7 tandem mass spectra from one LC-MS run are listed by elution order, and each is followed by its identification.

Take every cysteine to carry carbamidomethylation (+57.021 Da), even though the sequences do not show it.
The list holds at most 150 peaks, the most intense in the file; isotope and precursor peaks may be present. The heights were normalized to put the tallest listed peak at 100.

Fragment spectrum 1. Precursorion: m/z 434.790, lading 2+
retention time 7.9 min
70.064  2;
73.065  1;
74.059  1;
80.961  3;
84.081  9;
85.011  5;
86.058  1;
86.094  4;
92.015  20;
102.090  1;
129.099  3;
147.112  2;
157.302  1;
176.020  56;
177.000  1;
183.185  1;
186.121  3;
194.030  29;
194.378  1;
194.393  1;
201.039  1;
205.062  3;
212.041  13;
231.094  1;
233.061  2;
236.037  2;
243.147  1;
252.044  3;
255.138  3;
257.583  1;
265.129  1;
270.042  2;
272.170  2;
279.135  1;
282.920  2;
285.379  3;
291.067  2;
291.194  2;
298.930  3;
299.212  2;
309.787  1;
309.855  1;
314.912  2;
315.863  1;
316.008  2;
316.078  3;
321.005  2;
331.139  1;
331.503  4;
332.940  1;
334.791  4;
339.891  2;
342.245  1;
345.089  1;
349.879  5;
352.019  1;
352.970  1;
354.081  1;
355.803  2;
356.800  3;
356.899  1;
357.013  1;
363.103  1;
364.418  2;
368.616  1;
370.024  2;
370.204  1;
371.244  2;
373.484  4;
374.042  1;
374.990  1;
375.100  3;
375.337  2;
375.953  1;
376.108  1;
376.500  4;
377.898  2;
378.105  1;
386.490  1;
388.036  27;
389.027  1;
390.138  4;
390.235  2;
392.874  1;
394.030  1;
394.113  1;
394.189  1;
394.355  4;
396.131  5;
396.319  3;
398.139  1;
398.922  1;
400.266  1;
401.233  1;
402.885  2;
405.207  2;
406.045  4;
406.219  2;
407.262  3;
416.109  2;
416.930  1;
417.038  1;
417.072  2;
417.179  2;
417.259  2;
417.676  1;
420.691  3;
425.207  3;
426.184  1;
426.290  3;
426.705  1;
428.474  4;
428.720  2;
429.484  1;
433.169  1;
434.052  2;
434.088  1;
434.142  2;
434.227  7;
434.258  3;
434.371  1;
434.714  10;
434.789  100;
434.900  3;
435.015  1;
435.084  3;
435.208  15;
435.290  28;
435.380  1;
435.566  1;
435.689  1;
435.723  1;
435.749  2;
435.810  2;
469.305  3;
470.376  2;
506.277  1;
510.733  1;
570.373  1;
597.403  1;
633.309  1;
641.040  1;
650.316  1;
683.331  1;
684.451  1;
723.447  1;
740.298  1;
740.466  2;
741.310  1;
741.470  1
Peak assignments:
m/z 272.17: y2
m/z 400.27: y3
m/z 570.37: y5
m/z 740.47: y7
m/z 186.12: b2
m/z 299.21: b3
m/z 469.31: b5
m/z 597.40: b6
m/z 723.45: y7-NH3
m/z 434.79: precursor²⁺
m/z 70.06: immonium P
m/z 84.08: immonium K-NH3
m/z 86.09: immonium L/I
m/z 741.47: y7 isotope
What it could be:
  KGIAVKPR | 0.90
PTMs: none
Calculated mass: 867.5654 Da
Residues whose order the peaks leave open: A4-V5, P7-R8

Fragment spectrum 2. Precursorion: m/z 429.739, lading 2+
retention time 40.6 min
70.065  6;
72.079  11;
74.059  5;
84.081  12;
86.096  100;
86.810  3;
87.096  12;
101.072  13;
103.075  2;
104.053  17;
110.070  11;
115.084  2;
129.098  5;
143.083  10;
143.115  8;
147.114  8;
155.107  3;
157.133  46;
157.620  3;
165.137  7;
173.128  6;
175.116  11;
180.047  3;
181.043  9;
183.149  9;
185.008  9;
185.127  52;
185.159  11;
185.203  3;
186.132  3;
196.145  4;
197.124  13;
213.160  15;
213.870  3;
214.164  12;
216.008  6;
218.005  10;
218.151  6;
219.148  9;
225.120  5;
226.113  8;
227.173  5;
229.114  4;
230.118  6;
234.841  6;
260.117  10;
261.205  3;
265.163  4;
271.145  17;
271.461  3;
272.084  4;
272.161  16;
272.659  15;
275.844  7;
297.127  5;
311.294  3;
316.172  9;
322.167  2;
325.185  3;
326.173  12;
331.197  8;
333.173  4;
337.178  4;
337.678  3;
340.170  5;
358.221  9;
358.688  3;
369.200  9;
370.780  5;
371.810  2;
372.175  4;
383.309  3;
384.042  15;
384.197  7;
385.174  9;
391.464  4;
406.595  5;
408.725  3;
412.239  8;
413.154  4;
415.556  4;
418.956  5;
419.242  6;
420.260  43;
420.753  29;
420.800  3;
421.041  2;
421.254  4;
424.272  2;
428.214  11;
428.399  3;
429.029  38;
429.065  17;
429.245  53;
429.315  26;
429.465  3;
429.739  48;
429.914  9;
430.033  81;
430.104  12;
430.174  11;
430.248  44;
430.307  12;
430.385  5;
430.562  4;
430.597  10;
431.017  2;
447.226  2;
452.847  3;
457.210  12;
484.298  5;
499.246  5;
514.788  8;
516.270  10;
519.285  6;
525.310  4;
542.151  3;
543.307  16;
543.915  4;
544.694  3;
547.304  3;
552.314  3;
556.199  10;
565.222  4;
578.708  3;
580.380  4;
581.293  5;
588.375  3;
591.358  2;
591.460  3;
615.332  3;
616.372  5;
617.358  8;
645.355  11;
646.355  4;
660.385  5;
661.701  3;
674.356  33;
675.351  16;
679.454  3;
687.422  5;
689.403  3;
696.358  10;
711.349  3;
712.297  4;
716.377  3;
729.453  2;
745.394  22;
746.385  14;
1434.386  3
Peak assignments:
m/z 147.11: y1
m/z 218.15: y2
m/z 333.17: y3
m/z 543.31: y5
m/z 272.16: y5²⁺
m/z 674.36: y6
m/z 745.39: y7
m/z 185.13: b2
m/z 316.17: b3
m/z 525.31: y5-H2O
m/z 157.13: a2
m/z 326.17: int(PID)
m/z 457.21: int(MPID)
m/z 70.07: immonium P
m/z 84.08: immonium K-NH3
m/z 86.10: immonium L/I
m/z 104.05: immonium M
m/z 186.13: b2 isotope
What it could be:
  IAMPIDAK | 0.90
PTMs: none
Calculated mass: 857.4681 Da
Residues whose order the peaks leave open: P4-I5

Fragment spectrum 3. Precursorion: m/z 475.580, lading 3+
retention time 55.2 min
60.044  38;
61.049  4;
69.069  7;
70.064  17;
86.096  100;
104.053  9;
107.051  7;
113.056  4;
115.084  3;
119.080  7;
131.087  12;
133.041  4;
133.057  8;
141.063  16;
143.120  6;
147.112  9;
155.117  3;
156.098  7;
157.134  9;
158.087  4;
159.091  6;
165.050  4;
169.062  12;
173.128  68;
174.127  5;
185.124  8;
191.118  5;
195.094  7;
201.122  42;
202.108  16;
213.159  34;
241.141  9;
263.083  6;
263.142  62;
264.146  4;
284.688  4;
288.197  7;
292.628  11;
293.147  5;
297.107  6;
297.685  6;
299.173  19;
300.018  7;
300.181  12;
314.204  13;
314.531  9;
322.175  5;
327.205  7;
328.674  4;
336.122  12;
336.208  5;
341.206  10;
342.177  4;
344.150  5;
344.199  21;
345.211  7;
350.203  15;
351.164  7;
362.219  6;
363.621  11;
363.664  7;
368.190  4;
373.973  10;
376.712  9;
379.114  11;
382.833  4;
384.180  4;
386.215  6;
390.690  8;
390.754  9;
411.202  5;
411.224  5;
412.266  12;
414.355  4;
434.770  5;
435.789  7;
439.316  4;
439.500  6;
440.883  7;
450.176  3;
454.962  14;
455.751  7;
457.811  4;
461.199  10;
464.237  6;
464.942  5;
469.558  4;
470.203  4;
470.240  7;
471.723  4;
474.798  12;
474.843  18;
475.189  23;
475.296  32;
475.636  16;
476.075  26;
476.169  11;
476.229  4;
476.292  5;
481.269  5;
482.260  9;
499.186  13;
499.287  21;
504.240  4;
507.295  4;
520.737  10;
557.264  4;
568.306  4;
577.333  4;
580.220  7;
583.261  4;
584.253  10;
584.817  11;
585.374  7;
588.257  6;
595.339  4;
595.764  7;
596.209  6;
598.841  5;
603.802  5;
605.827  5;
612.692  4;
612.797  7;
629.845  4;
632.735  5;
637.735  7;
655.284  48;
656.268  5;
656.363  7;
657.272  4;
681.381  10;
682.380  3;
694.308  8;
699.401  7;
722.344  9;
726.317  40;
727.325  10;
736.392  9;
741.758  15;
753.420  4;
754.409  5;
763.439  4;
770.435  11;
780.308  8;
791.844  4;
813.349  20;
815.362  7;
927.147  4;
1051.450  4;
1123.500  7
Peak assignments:
m/z 147.11: y1
m/z 470.20: y3
m/z 584.25: y4
m/z 292.63: y4²⁺
m/z 655.28: y5
m/z 726.32: y6
m/z 363.66: y6²⁺
m/z 813.35: y7
m/z 520.74: y9²⁺
m/z 612.80: y11²⁺
m/z 201.12: b2
m/z 314.20: b3
m/z 499.29: b5
m/z 699.40: b7
m/z 770.44: b8
m/z 293.15: y2-NH3
m/z 603.80: y11-H2O²⁺
m/z 481.27: b5-H2O
m/z 482.26: b5-NH3
m/z 595.34: b6-NH3
m/z 681.38: b7-H2O
m/z 753.42: b8-NH3
m/z 60.04: a1
m/z 173.13: a2
m/z 86.10: immonium L/I
m/z 133.04: immonium C(cam)
m/z 682.38: b7-H2O isotope
m/z 727.33: y6 isotope
What it could be:
  SLIANLSAANCYK | 0.99
PTMs: only the fixed ones
Calculated mass: 1423.7129 Da
Residues whose order the peaks leave open: S1-L2, C11-Y12

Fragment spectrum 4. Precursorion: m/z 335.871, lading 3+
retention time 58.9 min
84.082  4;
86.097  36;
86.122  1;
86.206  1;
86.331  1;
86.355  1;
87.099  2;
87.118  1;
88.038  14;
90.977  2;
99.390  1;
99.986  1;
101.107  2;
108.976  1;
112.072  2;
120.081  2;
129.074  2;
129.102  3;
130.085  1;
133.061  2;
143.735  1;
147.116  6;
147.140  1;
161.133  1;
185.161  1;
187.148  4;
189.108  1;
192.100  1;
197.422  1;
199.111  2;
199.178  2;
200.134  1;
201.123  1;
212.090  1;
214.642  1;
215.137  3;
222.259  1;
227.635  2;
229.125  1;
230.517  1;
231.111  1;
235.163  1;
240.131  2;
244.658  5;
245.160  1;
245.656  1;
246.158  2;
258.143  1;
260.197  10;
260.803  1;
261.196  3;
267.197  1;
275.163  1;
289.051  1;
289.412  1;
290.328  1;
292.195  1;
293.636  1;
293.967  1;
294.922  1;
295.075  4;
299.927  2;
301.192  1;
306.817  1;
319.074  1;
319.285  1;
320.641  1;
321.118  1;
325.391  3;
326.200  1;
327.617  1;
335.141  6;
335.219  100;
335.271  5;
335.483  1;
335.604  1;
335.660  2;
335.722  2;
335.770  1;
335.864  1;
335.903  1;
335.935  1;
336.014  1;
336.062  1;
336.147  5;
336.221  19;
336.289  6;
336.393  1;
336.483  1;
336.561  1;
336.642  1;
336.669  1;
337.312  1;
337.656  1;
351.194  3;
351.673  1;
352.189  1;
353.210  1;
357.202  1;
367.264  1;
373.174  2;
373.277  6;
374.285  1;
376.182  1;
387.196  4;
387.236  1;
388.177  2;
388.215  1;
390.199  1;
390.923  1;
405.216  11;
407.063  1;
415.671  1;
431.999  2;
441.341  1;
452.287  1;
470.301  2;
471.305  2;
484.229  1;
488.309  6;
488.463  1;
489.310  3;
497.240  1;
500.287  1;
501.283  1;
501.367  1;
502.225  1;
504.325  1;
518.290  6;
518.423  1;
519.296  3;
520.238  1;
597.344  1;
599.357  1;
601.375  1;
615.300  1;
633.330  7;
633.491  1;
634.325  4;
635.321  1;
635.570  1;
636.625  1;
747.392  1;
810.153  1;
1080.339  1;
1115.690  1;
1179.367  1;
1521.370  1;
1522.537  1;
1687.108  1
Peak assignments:
m/z 260.20: y2
m/z 373.28: y3
m/z 488.31: y4
m/z 244.66: y4²⁺
m/z 258.14: b2
m/z 405.22: b3
m/z 518.29: b4
m/z 633.33: b5
m/z 129.10: y1-H2O
m/z 130.09: y1-NH3
m/z 470.30: y4-H2O
m/z 292.20: y5-H2O²⁺
m/z 240.13: b2-H2O
m/z 387.20: b3-H2O
m/z 500.29: b4-H2O
m/z 101.11: a1
m/z 84.08: immonium K-NH3
m/z 86.10: immonium L/I
m/z 88.04: immonium D
m/z 120.08: immonium F
m/z 245.16: y4²⁺ isotope
m/z 489.31: y4 isotope
m/z 519.30: b4 isotope
What it could be:
  KEFIDILK | 0.98
PTMs: none
Calculated mass: 1004.5906 Da
Residues whose order the peaks leave open: K1-E2, L7-K8

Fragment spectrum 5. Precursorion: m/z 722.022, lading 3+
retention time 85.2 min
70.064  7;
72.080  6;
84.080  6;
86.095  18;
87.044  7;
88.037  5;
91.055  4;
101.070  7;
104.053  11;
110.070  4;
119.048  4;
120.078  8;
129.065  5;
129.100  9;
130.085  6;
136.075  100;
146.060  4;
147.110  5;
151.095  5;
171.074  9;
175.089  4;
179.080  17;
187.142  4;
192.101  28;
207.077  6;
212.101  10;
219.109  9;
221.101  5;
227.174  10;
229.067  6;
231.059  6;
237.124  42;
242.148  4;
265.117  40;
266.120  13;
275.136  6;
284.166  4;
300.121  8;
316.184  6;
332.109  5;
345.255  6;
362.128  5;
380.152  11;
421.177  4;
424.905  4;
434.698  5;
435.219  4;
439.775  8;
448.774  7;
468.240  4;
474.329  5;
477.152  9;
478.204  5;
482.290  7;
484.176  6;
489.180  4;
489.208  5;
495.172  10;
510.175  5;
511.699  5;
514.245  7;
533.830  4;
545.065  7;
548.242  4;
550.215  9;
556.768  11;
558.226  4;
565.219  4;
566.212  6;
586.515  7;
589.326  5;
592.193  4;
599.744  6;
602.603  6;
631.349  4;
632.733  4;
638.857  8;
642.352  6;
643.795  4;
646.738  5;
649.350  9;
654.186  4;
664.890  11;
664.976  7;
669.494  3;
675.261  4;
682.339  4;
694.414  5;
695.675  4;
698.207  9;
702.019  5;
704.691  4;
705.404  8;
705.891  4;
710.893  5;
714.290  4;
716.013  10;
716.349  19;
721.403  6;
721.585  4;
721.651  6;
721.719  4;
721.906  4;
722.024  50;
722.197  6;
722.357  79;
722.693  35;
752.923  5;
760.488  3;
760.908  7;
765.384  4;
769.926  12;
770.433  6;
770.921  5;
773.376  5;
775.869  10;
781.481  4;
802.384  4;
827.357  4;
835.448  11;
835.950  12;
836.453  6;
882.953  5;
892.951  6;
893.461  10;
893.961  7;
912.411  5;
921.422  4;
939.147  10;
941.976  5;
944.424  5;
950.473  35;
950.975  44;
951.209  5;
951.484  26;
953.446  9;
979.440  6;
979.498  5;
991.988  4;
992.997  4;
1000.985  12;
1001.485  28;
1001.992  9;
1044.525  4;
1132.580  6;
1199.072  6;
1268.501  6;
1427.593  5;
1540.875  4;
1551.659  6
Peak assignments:
m/z 147.11: y1
m/z 474.33: y4
m/z 533.83: y10²⁺
m/z 705.40: y13²⁺
m/z 769.93: y14²⁺
m/z 835.45: y15²⁺
m/z 892.95: y16²⁺
m/z 950.47: y17²⁺
m/z 1000.99: y18²⁺
m/z 265.12: b2
m/z 495.17: b4
m/z 1268.50: b11
m/z 130.09: y1-NH3
m/z 439.78: y8-H2O²⁺
m/z 991.99: y18-H2O²⁺
m/z 237.12: a2
m/z 716.01: precursor-H2O³⁺
m/z 716.35: precursor-NH3³⁺
m/z 722.02: precursor³⁺
m/z 227.17: int(IL)
m/z 332.11: int(TDD)
m/z 72.08: immonium V
m/z 84.08: immonium K-NH3
m/z 86.10: immonium L/I
m/z 104.05: immonium M
m/z 110.07: immonium H
m/z 136.08: immonium Y
m/z 266.12: b2 isotope
m/z 722.36: precursor³⁺ isotope
m/z 722.69: precursor³⁺ 2nd isotope
m/z 770.43: y14²⁺ isotope
m/z 835.95: y15²⁺ isotope
m/z 836.45: y15²⁺ 2nd isotope
m/z 950.98: y17²⁺ isotope
m/z 951.48: y17²⁺ 2nd isotope
m/z 1001.49: y18²⁺ isotope
m/z 1001.99: y18²⁺ 2nd isotope
What it could be:
  YTDDMELDDAVHTAILTLK | 0.99
PTMs: none
Calculated mass: 2163.0406 Da
Residues whose order the peaks leave open: L7-D9, A10-V11, H12-I15, L16-L18

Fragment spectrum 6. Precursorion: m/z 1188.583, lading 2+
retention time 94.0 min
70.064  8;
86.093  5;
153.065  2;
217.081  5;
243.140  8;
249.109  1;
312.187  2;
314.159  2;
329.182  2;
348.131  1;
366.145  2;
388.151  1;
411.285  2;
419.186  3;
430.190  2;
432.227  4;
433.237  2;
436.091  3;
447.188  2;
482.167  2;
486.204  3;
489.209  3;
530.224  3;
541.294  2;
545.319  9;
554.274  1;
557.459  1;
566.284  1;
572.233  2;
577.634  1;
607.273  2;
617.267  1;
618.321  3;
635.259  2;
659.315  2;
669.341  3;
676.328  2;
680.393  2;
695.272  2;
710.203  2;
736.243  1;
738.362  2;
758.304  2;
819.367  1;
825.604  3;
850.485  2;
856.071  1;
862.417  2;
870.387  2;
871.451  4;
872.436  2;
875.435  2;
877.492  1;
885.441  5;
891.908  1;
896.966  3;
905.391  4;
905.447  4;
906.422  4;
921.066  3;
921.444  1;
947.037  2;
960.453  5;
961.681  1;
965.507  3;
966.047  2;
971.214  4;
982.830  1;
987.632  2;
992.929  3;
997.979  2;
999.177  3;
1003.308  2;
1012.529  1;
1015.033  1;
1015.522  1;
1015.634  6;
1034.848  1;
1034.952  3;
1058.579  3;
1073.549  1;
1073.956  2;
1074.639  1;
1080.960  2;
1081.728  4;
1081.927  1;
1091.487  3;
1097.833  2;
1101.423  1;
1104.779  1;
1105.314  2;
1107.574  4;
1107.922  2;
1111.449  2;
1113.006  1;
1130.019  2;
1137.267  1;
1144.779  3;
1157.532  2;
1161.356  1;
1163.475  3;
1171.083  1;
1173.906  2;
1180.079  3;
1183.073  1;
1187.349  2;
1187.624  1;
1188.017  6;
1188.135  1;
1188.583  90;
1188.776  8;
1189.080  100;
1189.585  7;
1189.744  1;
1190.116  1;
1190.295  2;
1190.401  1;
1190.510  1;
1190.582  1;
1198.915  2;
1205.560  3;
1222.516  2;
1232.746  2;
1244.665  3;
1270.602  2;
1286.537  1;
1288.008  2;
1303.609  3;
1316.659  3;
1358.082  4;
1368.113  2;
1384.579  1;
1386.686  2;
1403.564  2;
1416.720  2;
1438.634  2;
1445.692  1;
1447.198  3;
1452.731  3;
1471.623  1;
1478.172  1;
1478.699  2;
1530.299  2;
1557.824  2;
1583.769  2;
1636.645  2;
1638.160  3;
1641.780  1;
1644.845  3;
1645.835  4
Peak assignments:
m/z 432.23: y3
m/z 545.32: y4
m/z 960.45: y7
m/z 1073.55: y8
m/z 1557.82: y12
m/z 1644.85: y13
m/z 871.45: y14²⁺
m/z 965.51: y16²⁺
m/z 1015.03: y17²⁺
m/z 217.08: b2
m/z 447.19: b4
m/z 635.26: b6
m/z 819.37: b8
m/z 1190.51: b11
m/z 1303.61: b12
m/z 1416.72: b13
m/z 530.22: b5-H2O
m/z 617.27: b6-H2O
m/z 607.27: a6
m/z 1180.08: precursor-NH3²⁺
m/z 1188.58: precursor²⁺
m/z 669.34: int(PSLEEI)
m/z 70.06: immonium P
m/z 1189.08: precursor²⁺ isotope
m/z 1189.59: precursor²⁺ 2nd isotope
m/z 1645.84: y13 isotope
What it could be:
  SEMVTSPSLEEIIHYDLWAR | 0.90
PTMs: none
Calculated mass: 2375.1467 Da
Residues whose order the peaks leave open: S1-E2, T5-S6, L9-E11, H14-D16, W18-R20

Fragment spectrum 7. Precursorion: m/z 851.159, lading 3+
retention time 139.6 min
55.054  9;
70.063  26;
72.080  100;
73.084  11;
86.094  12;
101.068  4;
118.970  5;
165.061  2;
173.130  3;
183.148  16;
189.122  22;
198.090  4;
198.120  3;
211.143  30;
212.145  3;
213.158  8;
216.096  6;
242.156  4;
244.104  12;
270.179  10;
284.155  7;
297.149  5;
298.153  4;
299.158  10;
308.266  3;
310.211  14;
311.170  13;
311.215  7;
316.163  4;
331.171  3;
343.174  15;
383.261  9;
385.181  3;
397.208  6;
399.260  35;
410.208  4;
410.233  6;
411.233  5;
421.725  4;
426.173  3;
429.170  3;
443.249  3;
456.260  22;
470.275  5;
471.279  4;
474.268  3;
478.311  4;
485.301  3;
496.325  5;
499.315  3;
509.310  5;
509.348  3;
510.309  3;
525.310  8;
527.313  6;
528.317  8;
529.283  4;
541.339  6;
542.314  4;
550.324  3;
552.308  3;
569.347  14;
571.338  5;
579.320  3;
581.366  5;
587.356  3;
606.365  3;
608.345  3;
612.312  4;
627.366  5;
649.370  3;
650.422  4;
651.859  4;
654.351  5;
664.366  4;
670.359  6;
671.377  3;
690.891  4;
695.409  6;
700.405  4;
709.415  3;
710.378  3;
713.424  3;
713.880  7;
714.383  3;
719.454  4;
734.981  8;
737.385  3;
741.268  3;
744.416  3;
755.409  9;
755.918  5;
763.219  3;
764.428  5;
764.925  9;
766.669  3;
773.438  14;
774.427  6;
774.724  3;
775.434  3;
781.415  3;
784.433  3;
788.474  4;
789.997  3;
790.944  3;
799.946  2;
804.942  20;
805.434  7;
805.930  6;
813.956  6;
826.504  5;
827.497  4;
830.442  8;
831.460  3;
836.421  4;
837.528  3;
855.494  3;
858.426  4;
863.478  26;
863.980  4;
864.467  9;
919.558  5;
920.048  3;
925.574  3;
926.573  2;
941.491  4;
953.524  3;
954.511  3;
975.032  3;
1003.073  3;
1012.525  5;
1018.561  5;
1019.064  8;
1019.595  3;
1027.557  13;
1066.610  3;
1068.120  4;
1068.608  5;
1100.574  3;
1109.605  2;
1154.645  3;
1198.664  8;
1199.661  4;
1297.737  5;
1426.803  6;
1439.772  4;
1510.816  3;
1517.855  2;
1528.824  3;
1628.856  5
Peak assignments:
m/z 189.12: y2
m/z 399.26: y4
m/z 713.42: y7
m/z 826.50: y8
m/z 925.57: y9
m/z 244.10: b2
m/z 343.17: b3
m/z 456.26: b4
m/z 569.35: b5
m/z 773.44: b7
m/z 830.44: b8
m/z 1198.66: b12
m/z 1297.74: b13
m/z 695.41: y7-H2O
m/z 608.35: b6-H2O
m/z 755.41: b7-H2O
m/z 270.18: int(GVL)
m/z 310.21: int(VPI)
m/z 443.25: int(LTVE)
m/z 70.06: immonium P
m/z 72.08: immonium V
m/z 86.09: immonium L/I
m/z 73.08: immonium V isotope
m/z 926.57: y9 isotope
m/z 1199.66: b12 isotope
What it could be:
  WGVLLGFGPGLTVETVVLQSVPIVA | 0.99
PTMs: none
Calculated mass: 2550.4461 Da
Residues whose order the peaks leave open: W1-G2, G6-F7, P9-T12, E14-V16, Q19-V21, P22-I23, V24-A25

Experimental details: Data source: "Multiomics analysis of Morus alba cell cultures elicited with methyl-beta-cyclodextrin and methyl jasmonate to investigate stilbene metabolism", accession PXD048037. Organism(s): Morus alba. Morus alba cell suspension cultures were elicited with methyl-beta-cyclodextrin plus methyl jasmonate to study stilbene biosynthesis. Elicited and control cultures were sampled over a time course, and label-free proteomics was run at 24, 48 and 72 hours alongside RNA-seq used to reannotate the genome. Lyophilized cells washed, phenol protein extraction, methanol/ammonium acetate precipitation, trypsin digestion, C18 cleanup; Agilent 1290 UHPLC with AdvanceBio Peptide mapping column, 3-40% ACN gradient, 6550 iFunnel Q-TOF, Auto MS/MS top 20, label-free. Protease for the digest: trypsin. Acquisition: CID on 6550 iFunnel Q-TOF LC/MS.